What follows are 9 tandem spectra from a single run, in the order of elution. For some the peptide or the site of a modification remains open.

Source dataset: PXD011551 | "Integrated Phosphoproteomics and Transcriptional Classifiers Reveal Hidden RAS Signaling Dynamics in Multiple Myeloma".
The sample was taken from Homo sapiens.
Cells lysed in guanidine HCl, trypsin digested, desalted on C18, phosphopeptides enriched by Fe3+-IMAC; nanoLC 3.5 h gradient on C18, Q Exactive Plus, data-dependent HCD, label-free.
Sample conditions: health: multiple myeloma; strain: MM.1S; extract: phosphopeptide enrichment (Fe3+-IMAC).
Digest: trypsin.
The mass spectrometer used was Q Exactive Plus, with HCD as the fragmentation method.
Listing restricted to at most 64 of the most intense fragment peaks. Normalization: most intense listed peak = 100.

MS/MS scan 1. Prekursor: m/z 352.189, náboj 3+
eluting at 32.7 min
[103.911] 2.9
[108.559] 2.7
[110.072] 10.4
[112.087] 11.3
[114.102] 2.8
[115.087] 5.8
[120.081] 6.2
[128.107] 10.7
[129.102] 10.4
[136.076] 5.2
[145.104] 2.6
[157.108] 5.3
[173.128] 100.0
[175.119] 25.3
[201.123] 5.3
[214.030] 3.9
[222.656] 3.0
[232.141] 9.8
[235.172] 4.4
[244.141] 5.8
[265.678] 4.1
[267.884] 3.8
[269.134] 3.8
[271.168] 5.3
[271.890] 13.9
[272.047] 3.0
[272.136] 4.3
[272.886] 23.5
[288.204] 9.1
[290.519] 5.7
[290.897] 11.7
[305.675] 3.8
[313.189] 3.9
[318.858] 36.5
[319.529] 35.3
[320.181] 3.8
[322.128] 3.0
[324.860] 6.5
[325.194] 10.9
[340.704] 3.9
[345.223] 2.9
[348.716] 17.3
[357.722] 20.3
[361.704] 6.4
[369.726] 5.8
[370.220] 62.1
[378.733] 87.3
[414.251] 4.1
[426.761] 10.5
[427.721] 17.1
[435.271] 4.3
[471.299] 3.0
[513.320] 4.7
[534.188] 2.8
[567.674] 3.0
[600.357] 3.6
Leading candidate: SISLRRS(ph)R
How sure: medium, 65%
Peak annotations:
- immonium R-NH3, 112.087
- y(1)-H2O, 157.108
- a(2), 173.128
- y(1), 175.119
- b(2), 201.123
- y(2)-H3PO4, 244.141
- p-H3PO4+++, 319.529
- b(6)-NH3++, 348.716
- y(6)-H3PO4++, 378.733
- y(6)++, 427.721
- y(7)-H3PO4++, 435.271

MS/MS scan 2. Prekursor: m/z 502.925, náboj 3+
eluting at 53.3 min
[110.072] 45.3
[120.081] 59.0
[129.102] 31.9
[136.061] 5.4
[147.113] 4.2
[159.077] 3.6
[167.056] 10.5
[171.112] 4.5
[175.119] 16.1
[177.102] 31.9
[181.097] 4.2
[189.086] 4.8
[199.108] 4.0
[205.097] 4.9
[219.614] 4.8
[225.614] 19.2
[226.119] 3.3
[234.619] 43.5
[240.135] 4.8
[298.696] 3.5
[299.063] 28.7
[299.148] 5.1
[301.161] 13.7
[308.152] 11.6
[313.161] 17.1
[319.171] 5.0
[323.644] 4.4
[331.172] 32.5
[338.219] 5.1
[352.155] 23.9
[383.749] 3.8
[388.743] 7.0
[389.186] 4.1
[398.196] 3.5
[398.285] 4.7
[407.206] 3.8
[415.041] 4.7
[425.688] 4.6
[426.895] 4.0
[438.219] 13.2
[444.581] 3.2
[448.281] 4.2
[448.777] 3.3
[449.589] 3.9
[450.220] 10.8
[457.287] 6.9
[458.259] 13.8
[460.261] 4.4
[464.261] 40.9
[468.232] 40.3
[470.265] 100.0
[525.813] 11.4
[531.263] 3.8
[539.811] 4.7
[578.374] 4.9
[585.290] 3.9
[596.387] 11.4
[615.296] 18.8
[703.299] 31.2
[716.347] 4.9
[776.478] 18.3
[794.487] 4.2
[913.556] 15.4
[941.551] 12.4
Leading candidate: LKRPTPTFHS(ph)SR
How sure: low, 55%
Other candidates: LKRPTPTFHSS(ph)R, low, 45%
Peak annotations, assuming the first:
- immonium H, 110.072
- immonium F, 120.081
- internal PT-CO, 171.112
- y(1), 175.119
- internal PT-H2O, 181.097
- internal PT, 199.108
- y(4)-H3PO4++, 234.619
- b(5)++, 298.696
- y(5)-H3PO4++, 308.152
- y(3)-H3PO4, 331.172
- b(6)-H2O++, 338.219
- b(7)-H2O++, 388.743
- b(3), 398.285
- y(7)-H3PO4++, 407.206
- y(4)-H3PO4, 468.232
- p-H3PO4+++, 470.265
- b(9)++, 539.811
- b(5)-H2O, 578.374
- b(5), 596.387
- y(5)-H3PO4, 615.296
- y(6)-H3PO4, 716.347
- b(7)-H2O, 776.478
- b(7), 794.487
- a(8), 913.556
- b(8), 941.551

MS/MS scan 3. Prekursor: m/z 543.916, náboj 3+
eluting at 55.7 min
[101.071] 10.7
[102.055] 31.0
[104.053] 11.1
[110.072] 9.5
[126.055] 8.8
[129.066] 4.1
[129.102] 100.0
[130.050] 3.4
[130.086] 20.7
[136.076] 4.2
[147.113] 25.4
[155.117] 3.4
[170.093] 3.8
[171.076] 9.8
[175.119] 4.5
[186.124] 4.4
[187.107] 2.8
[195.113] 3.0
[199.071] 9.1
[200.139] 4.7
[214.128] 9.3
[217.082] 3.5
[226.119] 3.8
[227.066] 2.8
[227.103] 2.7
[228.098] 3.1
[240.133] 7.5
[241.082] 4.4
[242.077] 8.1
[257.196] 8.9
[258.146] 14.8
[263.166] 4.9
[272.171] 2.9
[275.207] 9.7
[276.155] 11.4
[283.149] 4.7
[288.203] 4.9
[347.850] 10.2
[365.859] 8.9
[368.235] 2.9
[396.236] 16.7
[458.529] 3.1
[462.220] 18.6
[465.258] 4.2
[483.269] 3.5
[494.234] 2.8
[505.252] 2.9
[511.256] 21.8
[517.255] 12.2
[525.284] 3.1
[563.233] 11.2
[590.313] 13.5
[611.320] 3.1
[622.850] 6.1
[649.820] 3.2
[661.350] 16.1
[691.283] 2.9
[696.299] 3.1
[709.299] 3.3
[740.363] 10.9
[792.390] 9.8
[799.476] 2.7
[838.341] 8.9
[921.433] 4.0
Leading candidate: RGS(ph)LSQEMAKGEEK
How sure: high, 98%
Modified residues: phosphorylation on S3 | Formula: C62H109N20O27PS | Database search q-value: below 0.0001
Peak annotations:
- immonium Q, 101.071
- immonium E, 102.055
- immonium M, 104.053
- y(1)-H2O, 129.102
- y(1)-NH3, 130.086
- y(1), 147.113
- internal KG, 186.124
- internal AK, 200.139
- b(2), 214.128
- y(2)-H2O, 258.146
- y(2), 276.155
- b(3)-H3PO4, 283.149
- b(4)-H3PO4, 396.236
- y(4), 462.220
- b(5)-H3PO4, 483.269
- p-H3PO4+++, 511.256
- b(5)-H2O, 563.233
- y(5), 590.313
- b(6)-H3PO4, 611.320
- y(6), 661.350
- b(6), 709.299
- b(7)-H3PO4, 740.363
- y(7), 792.390
- b(7), 838.341
- y(8), 921.433

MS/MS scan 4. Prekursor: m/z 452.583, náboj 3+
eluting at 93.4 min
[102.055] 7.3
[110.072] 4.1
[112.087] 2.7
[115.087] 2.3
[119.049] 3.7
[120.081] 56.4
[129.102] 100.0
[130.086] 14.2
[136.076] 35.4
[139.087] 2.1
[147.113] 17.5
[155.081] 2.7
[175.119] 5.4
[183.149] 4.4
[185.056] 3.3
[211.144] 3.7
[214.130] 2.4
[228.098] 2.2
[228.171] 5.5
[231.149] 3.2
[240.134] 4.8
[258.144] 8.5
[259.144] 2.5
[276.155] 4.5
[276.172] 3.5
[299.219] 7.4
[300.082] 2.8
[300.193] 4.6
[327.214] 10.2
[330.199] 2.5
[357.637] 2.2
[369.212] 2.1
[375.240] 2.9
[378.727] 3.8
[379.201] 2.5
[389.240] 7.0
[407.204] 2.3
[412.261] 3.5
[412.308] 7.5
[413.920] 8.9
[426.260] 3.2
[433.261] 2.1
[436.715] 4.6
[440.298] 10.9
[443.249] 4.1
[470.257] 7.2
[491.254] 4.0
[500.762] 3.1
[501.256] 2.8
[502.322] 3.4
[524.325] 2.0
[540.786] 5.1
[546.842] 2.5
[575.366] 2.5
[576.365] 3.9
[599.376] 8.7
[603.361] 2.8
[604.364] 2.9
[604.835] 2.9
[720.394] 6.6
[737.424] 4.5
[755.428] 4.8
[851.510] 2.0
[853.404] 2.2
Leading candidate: FKVKSS(ph)PLIEK
How sure: medium, 75%
Other candidates: FKVKS(ph)SPLIEK, very low, 25%
Peak annotations, assuming the first:
- immonium E, 102.055
- immonium F, 120.081
- y(1)-H2O, 129.102
- y(1)-NH3, 130.086
- y(1), 147.113
- y(2)-H2O, 258.144
- b(2)-NH3, 259.144
- y(2), 276.155
- b(2), 276.172
- y(5)++, 300.193
- b(6)-H3PO4++, 330.199
- b(3), 375.240
- b(7)-H3PO4++, 378.727
- y(3), 389.240
- y(8)++, 491.254
- y(4), 502.322
- y(5), 599.376
- y(10)++, 604.835
- y(7)-H3PO4, 755.428
- y(7), 853.404

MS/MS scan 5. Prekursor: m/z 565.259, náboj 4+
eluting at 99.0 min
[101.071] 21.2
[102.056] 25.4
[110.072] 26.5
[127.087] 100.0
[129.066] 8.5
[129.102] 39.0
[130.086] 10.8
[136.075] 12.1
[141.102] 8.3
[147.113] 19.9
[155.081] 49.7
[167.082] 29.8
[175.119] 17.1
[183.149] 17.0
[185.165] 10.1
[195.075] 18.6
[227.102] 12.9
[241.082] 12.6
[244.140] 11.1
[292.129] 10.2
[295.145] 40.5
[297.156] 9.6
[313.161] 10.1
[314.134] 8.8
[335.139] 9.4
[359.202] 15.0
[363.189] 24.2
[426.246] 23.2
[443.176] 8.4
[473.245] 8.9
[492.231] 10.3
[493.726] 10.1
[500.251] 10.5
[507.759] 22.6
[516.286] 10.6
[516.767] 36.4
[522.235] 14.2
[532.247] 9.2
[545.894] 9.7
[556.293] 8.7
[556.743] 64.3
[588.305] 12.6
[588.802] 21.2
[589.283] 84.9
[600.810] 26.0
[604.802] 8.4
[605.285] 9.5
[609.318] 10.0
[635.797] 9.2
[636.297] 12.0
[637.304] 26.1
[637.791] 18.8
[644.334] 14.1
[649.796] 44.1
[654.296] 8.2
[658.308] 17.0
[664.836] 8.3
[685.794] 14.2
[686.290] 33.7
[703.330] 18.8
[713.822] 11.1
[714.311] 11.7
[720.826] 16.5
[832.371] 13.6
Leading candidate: RSS(ph)LPLDHGSPAQENPESEK
How sure: fairly high, 90%
Other candidates: RS(ph)SLPLDHGSPAQENPESEK, very low, 5%
Modified residues: phosphorylation on S3 | Formula: C90H145N28O38P | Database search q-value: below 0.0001
Peak annotations, assuming the first:
- immonium Q, 101.071
- immonium E, 102.056
- immonium H, 110.072
- y(1)-H2O, 129.102
- y(1)-NH3, 130.086
- y(1), 147.113
- internal PE, 227.102
- b(2), 244.140
- y(5)++, 295.145
- internal PAQ, 297.156
- b(3)-H3PO4, 313.161
- internal PES, 314.134
- y(3), 363.189
- b(4)-H3PO4, 426.246
- internal PESE, 443.176
- b(9)-H3PO4++, 473.245
- y(4), 492.231
- b(8)++, 493.726
- b(10)-H3PO4++, 516.767
- b(9)++, 522.235
- b(10)-H2O++, 556.743
- y(5), 589.283
- b(12)-H3PO4++, 600.810
- b(12)++, 649.796
- b(13)-H3PO4++, 664.836
- y(6)-NH3, 686.290
- y(6), 703.330
- b(13)++, 713.822
- y(7), 832.371

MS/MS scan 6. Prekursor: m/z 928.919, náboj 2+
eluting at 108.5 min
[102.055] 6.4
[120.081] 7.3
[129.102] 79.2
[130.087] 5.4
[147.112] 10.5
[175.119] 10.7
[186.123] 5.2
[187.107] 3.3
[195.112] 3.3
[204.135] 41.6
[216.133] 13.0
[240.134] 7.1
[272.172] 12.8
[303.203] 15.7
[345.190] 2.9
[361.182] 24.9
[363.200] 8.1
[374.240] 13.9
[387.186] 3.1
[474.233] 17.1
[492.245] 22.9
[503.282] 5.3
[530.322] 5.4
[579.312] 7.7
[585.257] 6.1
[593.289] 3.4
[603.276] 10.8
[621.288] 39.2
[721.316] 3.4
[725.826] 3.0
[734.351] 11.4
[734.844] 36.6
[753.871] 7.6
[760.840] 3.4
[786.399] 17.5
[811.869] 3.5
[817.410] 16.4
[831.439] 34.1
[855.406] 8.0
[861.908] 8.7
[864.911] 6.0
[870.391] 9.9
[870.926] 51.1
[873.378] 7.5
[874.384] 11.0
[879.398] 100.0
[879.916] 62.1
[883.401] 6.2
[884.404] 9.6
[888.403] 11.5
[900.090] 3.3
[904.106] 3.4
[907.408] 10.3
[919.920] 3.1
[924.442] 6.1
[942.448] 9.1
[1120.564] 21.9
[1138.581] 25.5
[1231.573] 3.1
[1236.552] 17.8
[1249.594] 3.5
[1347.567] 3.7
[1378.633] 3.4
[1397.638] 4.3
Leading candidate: FSKEEPVSS(ph)GPEEAVGK
How sure: medium, 75%
Other candidates: FSKEEPVS(ph)SGPEEAVGK, very low, 20%
Peak annotations, assuming the first:
- immonium E, 102.055
- immonium F, 120.081
- y(1)-H2O, 129.102
- y(1)-NH3, 130.087
- y(1), 147.112
- y(2)-H2O, 186.123
- y(2)-NH3, 187.107
- y(2), 204.135
- y(3), 303.203
- b(3)-H2O, 345.190
- b(3), 363.200
- y(4), 374.240
- internal KEE, 387.186
- b(4)-H2O, 474.233
- b(4), 492.245
- y(5), 503.282
- a(5), 593.289
- b(5)-H2O, 603.276
- b(5), 621.288
- y(8), 786.399
- y(15)++, 811.869
- b(7), 817.410
- p-H2O++, 919.920
- y(10)-H3PO4, 942.448
- y(12)-H3PO4, 1138.581
- y(12), 1236.552

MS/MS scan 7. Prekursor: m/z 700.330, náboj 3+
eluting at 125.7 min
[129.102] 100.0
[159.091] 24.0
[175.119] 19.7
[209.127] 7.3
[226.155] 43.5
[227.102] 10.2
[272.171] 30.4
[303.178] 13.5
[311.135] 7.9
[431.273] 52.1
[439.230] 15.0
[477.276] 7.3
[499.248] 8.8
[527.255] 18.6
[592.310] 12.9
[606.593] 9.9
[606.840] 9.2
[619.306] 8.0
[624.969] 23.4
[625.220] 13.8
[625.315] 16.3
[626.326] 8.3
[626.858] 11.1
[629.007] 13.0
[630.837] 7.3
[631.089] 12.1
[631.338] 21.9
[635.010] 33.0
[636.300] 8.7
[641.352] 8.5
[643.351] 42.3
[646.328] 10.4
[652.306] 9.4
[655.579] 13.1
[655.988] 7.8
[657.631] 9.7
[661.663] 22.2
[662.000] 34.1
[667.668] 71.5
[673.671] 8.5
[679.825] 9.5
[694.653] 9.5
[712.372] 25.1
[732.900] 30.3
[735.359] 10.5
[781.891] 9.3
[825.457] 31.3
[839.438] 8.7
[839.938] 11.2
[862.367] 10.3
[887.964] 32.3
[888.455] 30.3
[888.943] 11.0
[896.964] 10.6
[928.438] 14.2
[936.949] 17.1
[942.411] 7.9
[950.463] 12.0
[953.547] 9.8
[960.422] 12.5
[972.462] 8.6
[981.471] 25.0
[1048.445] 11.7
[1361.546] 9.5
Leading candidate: KPSGS(ph)PDLWKLS(ph)PDQRK
How sure: medium, 75%
Other candidates: KPS(ph)GSPDLWKLS(ph)PDQRK, very low, 20%
Peak annotations, assuming the first:
- y(1)-H2O, 129.102
- immonium W, 159.091
- b(2)-NH3, 209.127
- b(2), 226.155
- y(3), 431.273
- b(5)-H3PO4, 439.230
- y(8)-H3PO4++, 477.276
- y(9)++, 619.306
- y(5)-NH3, 626.326
- y(10)-H3PO4++, 626.858
- y(5), 643.351
- y(16)+++, 657.631
- p-H3PO4+++, 667.668
- b(12)-H3PO4++, 679.825
- p-NH3+++, 694.653
- y(6)-H3PO4, 712.372
- y(12)-H3PO4++, 732.900
- y(12)++, 781.891
- y(7)-H3PO4, 825.457
- b(8), 862.367
- y(16)-H3PO4++, 936.949
- b(9)-H3PO4, 950.463
- y(8)-H3PO4, 953.547
- b(9), 1048.445

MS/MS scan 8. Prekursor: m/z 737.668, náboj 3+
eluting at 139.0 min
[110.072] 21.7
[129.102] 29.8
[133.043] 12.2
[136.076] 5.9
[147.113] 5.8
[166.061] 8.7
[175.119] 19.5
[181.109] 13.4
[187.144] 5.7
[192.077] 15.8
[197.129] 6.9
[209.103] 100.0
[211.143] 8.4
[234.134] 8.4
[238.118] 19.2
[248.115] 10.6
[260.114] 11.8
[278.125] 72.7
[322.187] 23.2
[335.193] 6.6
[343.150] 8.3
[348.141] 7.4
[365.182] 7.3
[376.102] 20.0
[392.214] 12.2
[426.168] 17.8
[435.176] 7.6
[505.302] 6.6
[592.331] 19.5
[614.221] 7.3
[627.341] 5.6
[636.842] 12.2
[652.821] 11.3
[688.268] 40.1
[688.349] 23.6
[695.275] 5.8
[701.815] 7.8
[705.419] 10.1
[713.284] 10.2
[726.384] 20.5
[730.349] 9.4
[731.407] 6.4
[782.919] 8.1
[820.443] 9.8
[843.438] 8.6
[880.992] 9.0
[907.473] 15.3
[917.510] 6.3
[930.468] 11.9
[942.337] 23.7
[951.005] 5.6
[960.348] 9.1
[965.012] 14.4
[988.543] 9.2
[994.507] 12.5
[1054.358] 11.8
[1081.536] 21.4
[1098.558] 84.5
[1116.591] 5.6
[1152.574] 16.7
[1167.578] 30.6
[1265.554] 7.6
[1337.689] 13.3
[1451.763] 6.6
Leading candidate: KGS(ph)SSSVC(cam)SVASSSDISLGSTK
How sure: very low, 35%
Other candidates: KGSS(ph)SSVC(cam)SVASSSDISLGSTK, very low, 35%; KGSSS(ph)SVC(cam)SVASSSDISLGSTK, very low, 25%
Peak annotations, assuming the first:
- y(1)-H2O, 129.102
- immonium C(cam), 133.043
- y(1), 147.113
- y(3), 335.193
- b(7)-H2O++, 348.141
- y(4), 392.214
- y(5), 505.302
- y(6), 592.331
- b(6), 614.221
- b(7)-H2O, 695.275
- y(7), 705.419
- b(7), 713.284
- y(8), 820.443
- y(9), 907.473
- b(9)-H2O, 942.337
- b(9), 960.348
- y(10), 994.507
- y(11), 1081.536
- y(12), 1152.574

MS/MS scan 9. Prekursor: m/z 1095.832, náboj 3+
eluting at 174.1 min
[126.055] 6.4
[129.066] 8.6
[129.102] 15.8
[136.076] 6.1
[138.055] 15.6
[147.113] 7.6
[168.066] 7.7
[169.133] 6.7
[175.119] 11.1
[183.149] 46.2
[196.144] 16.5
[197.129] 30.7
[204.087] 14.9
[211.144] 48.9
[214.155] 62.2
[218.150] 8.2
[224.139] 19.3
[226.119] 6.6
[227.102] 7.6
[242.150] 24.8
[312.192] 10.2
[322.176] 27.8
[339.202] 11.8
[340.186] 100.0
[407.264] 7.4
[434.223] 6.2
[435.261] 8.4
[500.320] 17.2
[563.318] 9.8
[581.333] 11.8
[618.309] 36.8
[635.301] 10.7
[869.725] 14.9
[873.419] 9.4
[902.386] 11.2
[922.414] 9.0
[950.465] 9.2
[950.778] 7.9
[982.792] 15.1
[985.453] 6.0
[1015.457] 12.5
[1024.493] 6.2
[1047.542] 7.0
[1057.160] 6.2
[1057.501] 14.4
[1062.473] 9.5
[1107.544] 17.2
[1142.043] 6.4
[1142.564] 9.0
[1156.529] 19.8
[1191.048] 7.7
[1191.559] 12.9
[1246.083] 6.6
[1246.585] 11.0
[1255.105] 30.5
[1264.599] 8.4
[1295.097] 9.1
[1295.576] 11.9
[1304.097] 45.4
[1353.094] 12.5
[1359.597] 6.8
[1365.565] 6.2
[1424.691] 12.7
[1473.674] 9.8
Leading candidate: QLPLEPES(ph)PSGQVGPRPAPPQEES(ph)PSSEAK
How sure: fairly high, 90%
Modified residues: phosphorylation on S8 and phosphorylation on S24 | Formula: C134H215N37O55P2 | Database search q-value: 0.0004
Peak annotations:
- y(1)-H2O, 129.102
- y(1), 147.113
- a(2), 214.155
- y(2), 218.150
- b(2)-H2O, 224.139
- b(2), 242.150
- b(3)-NH3, 322.176
- b(3), 339.202
- internal PLE, 340.186
- y(4), 434.223
- b(4)-NH3, 435.261
- b(5)-H2O, 563.318
- b(5), 581.333
- y(6), 618.309
- y(17)-H3PO4++, 873.419
- y(17)++, 922.414
- y(22)-H3PO4++, 1107.544
- y(22)++, 1156.529
- y(23)-H3PO4++, 1191.048
- y(23)-H3PO4++ M+1, 1191.559
- y(25)-H3PO4++, 1304.097
- y(12), 1365.565
- y(28)-H3PO4++, 1473.674